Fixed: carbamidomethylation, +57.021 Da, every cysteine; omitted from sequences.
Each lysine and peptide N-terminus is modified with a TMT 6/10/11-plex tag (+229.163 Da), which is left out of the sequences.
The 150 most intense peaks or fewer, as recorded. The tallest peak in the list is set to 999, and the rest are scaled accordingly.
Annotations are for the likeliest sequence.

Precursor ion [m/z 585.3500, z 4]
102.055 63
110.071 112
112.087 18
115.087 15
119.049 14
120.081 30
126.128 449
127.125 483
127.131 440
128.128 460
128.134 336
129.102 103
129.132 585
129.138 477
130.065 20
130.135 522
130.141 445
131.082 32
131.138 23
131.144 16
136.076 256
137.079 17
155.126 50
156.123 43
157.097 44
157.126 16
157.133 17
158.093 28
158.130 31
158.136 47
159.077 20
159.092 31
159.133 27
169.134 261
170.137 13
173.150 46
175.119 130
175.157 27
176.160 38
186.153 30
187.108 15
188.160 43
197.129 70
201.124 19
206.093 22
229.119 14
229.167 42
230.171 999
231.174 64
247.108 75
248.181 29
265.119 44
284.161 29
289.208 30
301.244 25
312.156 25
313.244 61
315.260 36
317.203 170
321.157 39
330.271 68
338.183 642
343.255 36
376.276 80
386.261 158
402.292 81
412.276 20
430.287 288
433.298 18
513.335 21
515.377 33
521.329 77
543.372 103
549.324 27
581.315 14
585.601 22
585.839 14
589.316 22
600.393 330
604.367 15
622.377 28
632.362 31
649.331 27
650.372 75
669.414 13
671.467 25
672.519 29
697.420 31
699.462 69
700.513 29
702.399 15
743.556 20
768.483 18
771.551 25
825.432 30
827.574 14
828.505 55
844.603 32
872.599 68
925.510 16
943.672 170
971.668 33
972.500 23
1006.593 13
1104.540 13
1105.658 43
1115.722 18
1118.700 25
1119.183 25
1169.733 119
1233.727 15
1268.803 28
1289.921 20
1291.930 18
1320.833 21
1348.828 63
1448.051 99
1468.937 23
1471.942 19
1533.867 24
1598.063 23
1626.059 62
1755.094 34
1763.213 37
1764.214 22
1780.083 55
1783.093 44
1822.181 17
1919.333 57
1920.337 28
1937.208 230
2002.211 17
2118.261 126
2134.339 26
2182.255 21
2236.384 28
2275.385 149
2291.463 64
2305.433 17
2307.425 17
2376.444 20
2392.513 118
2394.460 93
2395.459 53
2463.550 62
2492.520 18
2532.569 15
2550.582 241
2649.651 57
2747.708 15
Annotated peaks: 230.171 whole tag | 338.183 y2 | 129.132 reporter | 130.135 reporter | 127.125 reporter | 129.138 reporter | 128.128 reporter | 126.128 reporter | 130.141 reporter | 127.131 reporter | 128.134 reporter | 136.076 imm(Y) | 1937.208 b12-CH4SO | 943.672 a5 | 175.119 y1 | 1169.733 b7-CH4SO | 872.599 b4 | 231.174 whole tag isotope | 1626.059 b9-CH4SO | 1105.658 y7 | 321.157 y2-NH3 | 343.255 b1 | 315.260 a1 | 971.668 b5 | 844.603 a4 | 672.519 a2 | 700.513 b2 | 1268.803 b8-CH4SO | 158.093 y1-NH3 | 649.331 y5 | 1118.700 b6 | 771.551 b3 | 131.138 reporter | 743.556 a3 | 112.087 imm(R-NH3) | 137.079 imm(Y) isotope | 1822.181 b11-CH4SO | 131.144 reporter | 1233.727 b7 | 1006.593 y6
Ranking:
1. IKATVM(ox)DVKPVDYR | 99%
Modified residues: oxidation on M6; Cleavages seen: 11 of 13; Neutral mass: 2337.371 Da

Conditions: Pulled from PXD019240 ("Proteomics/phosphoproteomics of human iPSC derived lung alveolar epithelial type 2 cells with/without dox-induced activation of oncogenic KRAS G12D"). Sample source (organism): Homo sapiens. Conditions of this sample: strain: iPSC line with NKX2-1 GFP and SFTPC tdTomato reporters; material: iPSC-derived alveolar epithelial type 2 cells; genotype: doxycycline-inducible KRAS G12D in AAVS1; extract: whole proteome; tmt mix: doxycycline vs vehicle. Protein digestion was performed with trypsin. Analysis was carried out on Q Exactive HF-X. These are deconvoluted peaks, so an ion of higher charge, the precursor included, can appear at its 1+ m/z.